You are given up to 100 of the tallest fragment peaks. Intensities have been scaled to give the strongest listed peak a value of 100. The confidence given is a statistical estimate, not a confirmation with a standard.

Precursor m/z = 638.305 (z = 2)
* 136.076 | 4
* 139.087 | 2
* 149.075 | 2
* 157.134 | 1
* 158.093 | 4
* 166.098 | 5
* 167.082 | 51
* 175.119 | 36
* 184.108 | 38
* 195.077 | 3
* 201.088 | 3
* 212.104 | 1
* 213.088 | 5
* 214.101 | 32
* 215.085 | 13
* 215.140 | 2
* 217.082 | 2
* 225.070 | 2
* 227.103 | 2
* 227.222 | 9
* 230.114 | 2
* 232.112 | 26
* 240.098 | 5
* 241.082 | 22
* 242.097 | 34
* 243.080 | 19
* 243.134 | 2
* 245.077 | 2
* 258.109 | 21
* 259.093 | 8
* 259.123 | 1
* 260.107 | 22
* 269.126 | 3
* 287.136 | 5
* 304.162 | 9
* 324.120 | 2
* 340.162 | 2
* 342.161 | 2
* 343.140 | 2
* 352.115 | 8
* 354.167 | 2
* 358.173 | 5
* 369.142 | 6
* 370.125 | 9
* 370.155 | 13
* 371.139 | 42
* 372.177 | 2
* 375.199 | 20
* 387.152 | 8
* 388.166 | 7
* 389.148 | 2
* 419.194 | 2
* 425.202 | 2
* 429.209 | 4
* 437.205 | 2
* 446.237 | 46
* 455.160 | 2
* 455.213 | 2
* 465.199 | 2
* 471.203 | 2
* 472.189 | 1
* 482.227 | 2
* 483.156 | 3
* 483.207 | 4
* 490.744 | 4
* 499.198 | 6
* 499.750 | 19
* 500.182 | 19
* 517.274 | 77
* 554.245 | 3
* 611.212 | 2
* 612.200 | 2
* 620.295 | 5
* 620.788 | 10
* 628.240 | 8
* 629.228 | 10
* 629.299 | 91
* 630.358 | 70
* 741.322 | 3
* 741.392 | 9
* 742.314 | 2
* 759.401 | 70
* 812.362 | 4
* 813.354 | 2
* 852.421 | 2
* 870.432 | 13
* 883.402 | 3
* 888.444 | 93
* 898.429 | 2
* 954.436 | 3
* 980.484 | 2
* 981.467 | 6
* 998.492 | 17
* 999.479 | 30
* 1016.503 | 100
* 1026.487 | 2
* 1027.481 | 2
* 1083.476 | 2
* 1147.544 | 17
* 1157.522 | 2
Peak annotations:
| m/z | ion |
|---|---|
| 158.093 | y1-NH3 |
| 175.119 | y1 |
| 201.088 | internal AE |
| 215.140 | internal EL-CO |
| 230.114 | internal QE-CO |
| 232.112 | a2 |
| 240.098 | internal QE-H2O |
| 241.082 | internal EE-H2O |
| 242.097 | b2-H2O |
| 243.080 | b2-NH3 |
| 243.134 | internal EL |
| 258.109 | internal QE |
| 259.093 | internal EE |
| 260.107 | b2 |
| 287.136 | y2-NH3 |
| 304.162 | y2 |
| 354.167 | internal EEL-H2O |
| 358.173 | y3-NH3 |
| 369.142 | internal QEE-H2O |
| 370.155 | b3-H2O |
| 371.139 | b3-NH3 |
| 372.177 | internal EEL |
| 375.199 | y3 |
| 387.152 | internal QEE |
| 388.166 | b3 |
| 389.148 | internal MQE |
| 429.209 | y4-NH3 |
| 446.237 | y4 |
| 499.198 | b4-H2O |
| 499.750 | y9-H2O++ |
| 500.182 | b4-NH3 |
| 517.274 | y5 |
| 628.240 | b5-H2O |
| 629.228 | b5-NH3 |
| 629.299 | prec-H2O++ |
| 630.358 | y6 |
| 741.322 | b6-H2O |
| 741.392 | y7-H2O |
| 742.314 | b6-NH3 |
| 759.401 | y7 |
| 812.362 | b7-H2O |
| 813.354 | b7-NH3 |
| 870.432 | y8-H2O |
| 883.402 | b8-H2O |
| 888.444 | y8 |
| 954.436 | b9-H2O |
| 998.492 | y9-H2O |
| 999.479 | y9-NH3 |
| 1016.503 | y9 |
| 1083.476 | b10-H2O |
| 1147.544 | y10 |
Proposed sequence: QMQEELAAAER - near certain
Mods: none
Elemental formula: C51H86N16O20S
From protein: Myosin-9 isoform X1 (myh9b, A0AC58J082)
Protein's organism: Danio rerio

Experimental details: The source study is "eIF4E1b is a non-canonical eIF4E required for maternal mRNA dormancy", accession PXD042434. Source species: Danio rerio. Protease: trypsin. The data were collected using HCD fragmentation.